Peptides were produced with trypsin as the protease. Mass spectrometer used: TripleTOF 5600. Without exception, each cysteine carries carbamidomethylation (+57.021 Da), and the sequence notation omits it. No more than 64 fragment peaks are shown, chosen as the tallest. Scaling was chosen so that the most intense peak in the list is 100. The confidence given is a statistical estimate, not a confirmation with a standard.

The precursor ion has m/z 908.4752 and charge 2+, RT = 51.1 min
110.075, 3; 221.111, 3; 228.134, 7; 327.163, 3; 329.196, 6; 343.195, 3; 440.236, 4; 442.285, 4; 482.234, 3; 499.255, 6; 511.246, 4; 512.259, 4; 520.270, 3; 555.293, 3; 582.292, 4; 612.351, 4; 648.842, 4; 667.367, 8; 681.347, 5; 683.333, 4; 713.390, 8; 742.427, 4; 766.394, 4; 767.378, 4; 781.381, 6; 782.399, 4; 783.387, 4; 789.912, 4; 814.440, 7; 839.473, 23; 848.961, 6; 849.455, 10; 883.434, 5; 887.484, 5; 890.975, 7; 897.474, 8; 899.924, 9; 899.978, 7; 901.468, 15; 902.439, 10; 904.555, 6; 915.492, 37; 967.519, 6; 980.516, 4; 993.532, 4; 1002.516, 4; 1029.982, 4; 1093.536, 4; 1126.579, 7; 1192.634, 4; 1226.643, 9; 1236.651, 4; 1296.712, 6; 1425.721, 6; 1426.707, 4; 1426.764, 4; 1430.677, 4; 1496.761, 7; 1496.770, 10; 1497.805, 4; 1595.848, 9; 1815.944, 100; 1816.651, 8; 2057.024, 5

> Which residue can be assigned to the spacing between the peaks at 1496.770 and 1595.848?
A residue mass of 99.068, that of valine (V), matches the observed gap of 99.078.

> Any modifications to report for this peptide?
No modification to report.

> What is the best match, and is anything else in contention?
1. NRLDLTTTPGGVAEAVTT, near certain, 99%

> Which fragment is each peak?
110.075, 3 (n/a); 221.111, 3 (y(2)); 228.134, 7 (int GVA); 327.163, 3 (n/a); 329.196, 6 (n/a); 343.195, 3 (n/a); 440.236, 4 (n/a); 442.285, 4 (n/a); 482.234, 3 (b(4)-NH3); 499.255, 6 (b(4)); 511.246, 4 (n/a); 512.259, 4 (n/a); 520.270, 3 (y(5)); 555.293, 3 (b(11)-NH3^2); 582.292, 4 (n/a); 612.351, 4 (b(5)); 648.842, 4 (b(13)^2); 667.367, 8 (n/a); 681.347, 5 (n/a); 683.333, 4 (n/a); 713.390, 8 (b(6)); 742.427, 4 (n/a); 766.394, 4 (n/a); 767.378, 4 (n/a); 781.381, 6 (n/a); 782.399, 4 (n/a); 783.387, 4 (n/a); 789.912, 4 (b(16)-NH3^2); 814.440, 7 (b(7)); 839.473, 23 (n/a); 848.961, 6 (b(17)^2); 849.455, 10 (n/a); 883.434, 5 (n/a); 887.484, 5 (n/a); 890.975, 7 (n/a); 897.474, 8 (b(8)-H2O); 899.924, 9 (n/a); 899.978, 7 (p-NH3^2); 901.468, 15 (y(10)); 902.439, 10 (n/a); 904.555, 6 (n/a); 915.492, 37 (b(8)); 967.519, 6 (n/a); 980.516, 4 (n/a); 993.532, 4 (n/a); 1002.516, 4 (y(11)); 1029.982, 4 (n/a); 1093.536, 4 (n/a); 1126.579, 7 (b(11)); 1192.634, 4 (n/a); 1226.643, 9 (n/a); 1236.651, 4 (n/a); 1296.712, 6 (b(13)); 1425.721, 6 (b(14)); 1426.707, 4 (n/a); 1426.764, 4 (n/a); 1430.677, 4 (n/a); 1496.761, 7 (n/a); 1496.770, 10 (b(15)); 1497.805, 4 (n/a); 1595.848, 9 (b(16)); 1815.944, 100 (p); 1816.651, 8 (n/a); 2057.024, 5 (n/a)

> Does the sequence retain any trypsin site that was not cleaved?
Total missed: 1 (after R2).

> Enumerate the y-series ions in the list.
y2, y5, y10 and y11.

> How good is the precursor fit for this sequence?
The theoretical value, m/z 908.4760, yields a relative error of -0.9 ppm.